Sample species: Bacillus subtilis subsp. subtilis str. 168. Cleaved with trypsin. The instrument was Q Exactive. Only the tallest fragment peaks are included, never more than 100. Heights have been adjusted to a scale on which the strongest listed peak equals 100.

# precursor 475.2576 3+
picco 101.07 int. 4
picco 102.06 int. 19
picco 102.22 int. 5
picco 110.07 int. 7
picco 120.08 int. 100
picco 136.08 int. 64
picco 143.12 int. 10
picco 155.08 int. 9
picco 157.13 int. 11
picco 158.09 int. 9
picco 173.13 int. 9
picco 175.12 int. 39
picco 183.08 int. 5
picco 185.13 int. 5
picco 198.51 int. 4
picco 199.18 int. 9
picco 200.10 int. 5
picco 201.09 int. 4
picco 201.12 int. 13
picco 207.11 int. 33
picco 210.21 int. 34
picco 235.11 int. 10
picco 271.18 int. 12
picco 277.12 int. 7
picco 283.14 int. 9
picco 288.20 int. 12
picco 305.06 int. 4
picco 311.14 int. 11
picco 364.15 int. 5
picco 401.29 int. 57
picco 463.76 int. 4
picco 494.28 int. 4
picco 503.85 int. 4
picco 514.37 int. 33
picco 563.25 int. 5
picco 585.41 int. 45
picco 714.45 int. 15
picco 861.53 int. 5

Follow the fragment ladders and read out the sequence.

The uncharged mass of the precursor at m/z 475.2576 (3+) is 1422.751 Da.

y ladder, read from the C-terminal end, beginning with water plus a proton (19.018):
y1 175.12: +156.10 = R
y2 288.20: +113.08 = L/I
y3 401.29: +113.09 = L/I
y4 514.37: +113.08 = L/I
y5 585.41: +71.04 = A
y6 714.45: +129.04 = E
y7 861.53: +147.08 = F
The whole peptide (MH+) lies 562.23 above the last y ion, matching a gap of unknown composition

b series, read from the N-terminus, starting from a proton (1.007):
b2 235.11: +234.10 = a gap consistent with A + Y, or F + S, or H + P
b3 364.15: +129.04 = E
b(n) 563.25: +199.10 = a gap consistent with A + Q

The steps fix [234.10]E[199.10]FEALLLR, where a mass stands for residues that they leave open. I and L are not distinguished.

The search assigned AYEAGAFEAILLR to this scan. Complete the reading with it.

Gap 234.10 -> AY (234.100)
Gap 199.10 -> AGA (199.096)
Calculated mass 1422.751 Da; observed 1422.751 Da.

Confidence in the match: 99%
Fragment assignments: 175.12 -> y1 | 288.20 -> y2 | 401.29 -> y3 | 514.37 -> y4 | 585.41 -> y5 | 714.45 -> y6 | 861.53 -> y7 | 235.11 -> b2 | 364.15 -> b3 | 563.25 -> b6 | 158.09 -> y1-NH3 | 271.18 -> y2-NH3 | 207.11 -> a2 | 157.13 -> int(AI-CO) | 183.08 -> int(EA-H2O) | 185.13 -> int(AI) | 200.10 -> int(AGA) | 201.09 -> int(EA) | 277.12 -> int(FE) | 102.06 -> imm E | 120.08 -> imm F | 136.08 -> imm Y